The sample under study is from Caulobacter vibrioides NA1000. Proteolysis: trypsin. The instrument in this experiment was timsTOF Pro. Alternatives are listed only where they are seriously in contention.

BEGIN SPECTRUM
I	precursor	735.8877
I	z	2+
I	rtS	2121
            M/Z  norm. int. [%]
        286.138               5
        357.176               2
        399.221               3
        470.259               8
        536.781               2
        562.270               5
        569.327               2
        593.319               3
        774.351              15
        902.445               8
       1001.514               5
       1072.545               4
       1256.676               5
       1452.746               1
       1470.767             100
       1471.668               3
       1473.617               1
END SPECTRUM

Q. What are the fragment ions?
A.
parent	1470.767
y6	774.351
b5	470.259
y7	902.445
b3	286.138
y8	1001.514
y11	1256.676
y4	562.270
y9	1072.545
b4	399.221
y10++	593.319
b6	569.327
y9++	536.781

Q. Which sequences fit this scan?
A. DVALAVKPDWSNR
Reliability: near certain, 99%

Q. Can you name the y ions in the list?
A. y4, y6, y7, y8, y9, y10 and y11.

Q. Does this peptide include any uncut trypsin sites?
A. The peptide contains none.